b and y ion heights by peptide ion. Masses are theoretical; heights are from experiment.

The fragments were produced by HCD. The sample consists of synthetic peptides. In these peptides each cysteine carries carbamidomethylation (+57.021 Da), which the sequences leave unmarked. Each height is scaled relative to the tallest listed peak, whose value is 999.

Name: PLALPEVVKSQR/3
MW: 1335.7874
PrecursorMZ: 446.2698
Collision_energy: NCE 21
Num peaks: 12
211.144 160 b2
282.181 40 b3
358.724 80 y6 2+
390.210 80 y3
471.772 440 y8 2+
518.305 80 y4
528.314 160 y9 2+
563.833 999 y10 2+
617.373 40 y5
620.375 360 y11 2+
621.361 80 b6
942.537 80 y8

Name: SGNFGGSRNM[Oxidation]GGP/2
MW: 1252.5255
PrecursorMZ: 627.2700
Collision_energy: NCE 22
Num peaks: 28
116.071 380 y1
145.061 40 b2
173.092 210 y2
230.114 200 y3
259.104 440 b3
377.149 60 y4
406.172 380 b4
424.688 20 y9 2+
463.194 130 b5
491.192 90 y5
498.222 280 y10 2+
512.717 90 b10 2+
520.215 40 b6
541.228 130 b11 2+
555.243 300 y11 2+
569.738 789 b12 2+
583.754 70 y12 2+
607.247 20 b7
647.293 100 y6
734.325 120 y7
763.348 80 b8
791.346 320 y8
848.368 999 y9
877.391 60 b9
995.436 220 y10
1024.427 170 b10
1081.448 110 b11
1138.469 220 b12

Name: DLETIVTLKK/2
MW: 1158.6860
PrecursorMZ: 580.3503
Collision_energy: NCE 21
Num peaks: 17
147.113 285 y1
229.118 869 b2
275.208 156 y2
358.161 493 b3
388.292 52 y3
459.209 298 b4
466.295 908 y8 2+
489.340 337 y4
522.837 545 y9 2+
572.293 208 b5
588.408 804 y5
671.361 117 b6
701.492 389 y6
772.409 52 b7
802.540 999 y7
885.493 91 b8
931.582 895 y8

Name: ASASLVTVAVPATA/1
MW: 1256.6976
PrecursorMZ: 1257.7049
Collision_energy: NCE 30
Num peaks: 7
359.193 847 y4
430.230 542 b5
458.261 491 y5
529.298 999 y6
630.346 491 b7
729.414 559 y8
800.451 847 b9

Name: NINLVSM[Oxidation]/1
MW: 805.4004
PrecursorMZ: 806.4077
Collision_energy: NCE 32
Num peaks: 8
166.053 110 y1
228.134 929 b2
253.085 350 y2
342.177 999 b3
352.154 80 y3
455.261 649 b4
465.238 30 y4
554.330 80 b5

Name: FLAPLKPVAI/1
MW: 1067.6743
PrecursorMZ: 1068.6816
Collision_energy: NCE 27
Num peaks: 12
261.160 110 b2
332.197 140 b3
399.260 260 y4
429.250 200 b4
527.355 440 y5
542.334 420 b5
670.429 529 b6
737.492 999 y7
767.481 110 b7
808.529 260 y8
866.550 260 b8
937.587 380 b9

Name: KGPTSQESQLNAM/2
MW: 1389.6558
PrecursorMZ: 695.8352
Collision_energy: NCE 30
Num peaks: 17
150.058 270 y1
221.095 340 y2
335.138 90 y3
384.224 110 b4
408.198 130 b8 2+
448.222 60 y4
472.228 190 b9 2+
528.770 240 b10 2+
585.791 200 b11 2+
599.315 140 b6
621.310 999 b12 2+
728.357 430 b7
815.389 270 b8
943.448 969 b9
1056.532 529 b10
1170.575 250 b11
1241.612 60 b12

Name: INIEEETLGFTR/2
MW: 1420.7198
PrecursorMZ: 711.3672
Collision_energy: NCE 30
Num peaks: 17
175.119 50 y1
228.134 999 b2
276.167 80 y2
341.218 160 b3
423.235 60 y3
470.261 60 b4
480.257 330 y4
593.341 160 y5
597.804 20 y10 2+
599.304 20 b5
694.388 260 y6
823.431 340 y7
829.394 10 b7
952.473 579 y8
1081.516 729 y9
1194.600 460 y10
1308.643 90 y11

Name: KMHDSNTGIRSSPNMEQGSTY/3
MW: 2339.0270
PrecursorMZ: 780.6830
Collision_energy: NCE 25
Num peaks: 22
182.081 330 y1
260.143 20 b2
283.129 579 y2
370.161 50 y3
397.202 20 b3
427.182 60 y4
512.229 60 b4
555.241 140 y5
570.783 40 b10 2+
614.299 20 b11 2+
657.815 160 b12 2+
684.284 40 y6
706.341 20 b13 2+
763.362 500 b14 2+
763.849 250 y14 2+
828.883 569 b15 2+
893.404 999 b16 2+
957.433 679 b17 2+
985.944 519 b18 2+
1026.420 30 y9
1029.460 599 b19 2+
1079.984 180 b20 2+

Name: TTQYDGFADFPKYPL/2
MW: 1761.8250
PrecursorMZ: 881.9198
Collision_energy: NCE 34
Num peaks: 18
203.103 80 b2
229.155 999 y2
331.161 80 b3
392.218 230 y3
494.225 30 b4
520.313 30 y4
609.251 20 b5
617.366 200 y5
666.273 10 b6
764.434 50 y6
813.341 20 b7
879.461 10 y7
950.498 20 y8
999.405 20 b9
1154.588 30 y10
1269.615 20 y11
1432.678 30 y12
1534.685 20 b13

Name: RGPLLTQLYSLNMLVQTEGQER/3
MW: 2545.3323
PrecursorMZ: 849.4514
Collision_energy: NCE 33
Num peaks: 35
175.119 210 y1
304.162 110 y2
383.732 40 b7 2+
424.199 30 y7 2+
424.267 100 b4
432.220 50 y3
440.274 150 b8 2+
489.242 480 y4
521.806 140 b9 2+
537.351 200 b5
565.322 190 b10 2+
618.284 310 y5
621.864 40 b11 2+
638.398 90 b6
678.885 200 b12 2+
719.332 619 y6
744.406 649 b13 2+
766.457 450 b7
800.948 40 b14 2+
847.390 839 y7
879.541 529 b8
946.459 999 y8
1042.604 450 b9
1059.543 519 y9
1129.636 310 b10
1190.583 200 y10
1242.720 160 b11
1304.626 280 y11
1356.763 260 b12
1417.710 50 y12
1487.804 190 b13
1504.742 80 y13
1600.888 60 b14
1667.806 30 y14
1699.956 30 b15

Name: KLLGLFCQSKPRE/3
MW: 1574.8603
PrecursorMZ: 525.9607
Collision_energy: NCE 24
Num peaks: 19
148.060 20 y1
242.186 100 b2
308.674 10 y5 2+
355.270 60 b3
401.214 120 y3
452.719 40 y7 2+
525.376 40 b5
529.309 40 y4
582.795 50 y9 2+
611.306 440 y10 2+
616.341 60 y5
667.848 999 y11 2+
672.444 30 b6
724.390 649 y12 2+
744.400 30 y6
832.475 10 b7
904.431 20 y7
1047.566 10 b9
1051.499 20 y8

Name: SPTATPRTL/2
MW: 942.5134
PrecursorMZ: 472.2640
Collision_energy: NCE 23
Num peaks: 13
132.102 14 y1
185.092 465 b2
286.140 178 b3
294.179 41 y5 2+
357.177 219 b4
380.222 123 y7 2+
406.717 41 b8 2+
428.748 999 y8 2+
458.225 260 b5
486.303 835 y4
587.351 890 y5
658.388 698 y6
759.436 931 y7